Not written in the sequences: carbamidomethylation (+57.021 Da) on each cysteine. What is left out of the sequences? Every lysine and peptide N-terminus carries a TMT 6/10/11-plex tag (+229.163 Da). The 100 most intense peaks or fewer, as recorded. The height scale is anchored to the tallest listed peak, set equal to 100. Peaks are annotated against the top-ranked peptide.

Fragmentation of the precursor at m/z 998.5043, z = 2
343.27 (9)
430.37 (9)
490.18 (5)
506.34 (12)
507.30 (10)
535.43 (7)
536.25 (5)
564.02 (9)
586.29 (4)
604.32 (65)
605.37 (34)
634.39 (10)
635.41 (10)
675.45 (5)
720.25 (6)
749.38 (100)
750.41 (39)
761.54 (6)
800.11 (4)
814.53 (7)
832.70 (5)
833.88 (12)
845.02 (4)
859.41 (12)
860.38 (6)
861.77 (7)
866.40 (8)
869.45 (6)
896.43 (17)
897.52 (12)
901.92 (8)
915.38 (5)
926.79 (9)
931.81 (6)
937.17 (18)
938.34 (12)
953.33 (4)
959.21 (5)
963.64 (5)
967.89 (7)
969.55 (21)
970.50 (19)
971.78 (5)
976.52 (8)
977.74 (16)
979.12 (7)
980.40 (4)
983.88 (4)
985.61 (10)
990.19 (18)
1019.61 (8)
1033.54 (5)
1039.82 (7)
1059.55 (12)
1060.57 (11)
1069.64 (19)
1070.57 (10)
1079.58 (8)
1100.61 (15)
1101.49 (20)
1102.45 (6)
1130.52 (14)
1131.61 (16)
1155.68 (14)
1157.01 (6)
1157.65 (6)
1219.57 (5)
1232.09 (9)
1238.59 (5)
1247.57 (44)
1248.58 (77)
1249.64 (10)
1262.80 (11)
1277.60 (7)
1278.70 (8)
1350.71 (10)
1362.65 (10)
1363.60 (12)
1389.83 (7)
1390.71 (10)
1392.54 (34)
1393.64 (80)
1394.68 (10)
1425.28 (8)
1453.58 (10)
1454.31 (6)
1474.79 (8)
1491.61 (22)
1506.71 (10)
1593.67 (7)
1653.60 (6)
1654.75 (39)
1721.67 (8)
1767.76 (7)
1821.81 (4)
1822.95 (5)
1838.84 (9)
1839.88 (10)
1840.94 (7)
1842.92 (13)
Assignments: 604.32: y6 | 866.40: y8 +FD | 1100.61: y10 +YA | 1247.57: y11 +F | 1362.65: y12 +D | 1653.60: y14 +YQ | 343.27: b1 +L | 506.34: b2 +Y | 634.39: b3 +Q | 749.38: b4 +D | 896.43: b5 +F | 1059.55: b6 +Y | 1130.52: b7 +A | 1277.60: b8 +F | 1392.54: b9 +D | 1821.81: b14 | 586.29: y6-H2O | 605.37: y6 isotope | 750.41: b4 isotope | 897.52: b5 isotope | 1822.95: b14 isotope
Ranking:
* LYQDFYAFDLSGATR - 99%
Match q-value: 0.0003
Protein: Integrator complex assembly factor WDR73 (WDR73, Q6P4I2)
Residues: 14-28
Neutral mass: 1994.994 Da
Order not fixed by the main ion series: L10-T14

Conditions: Species of origin: Homo sapiens. The sample: fraction: 18. The protease used was trypsin. MS2 spectra: CID, acquired on Orbitrap Fusion Lumos. Low-resolution MS/MS; allow 0.5 m/z on fragment masses.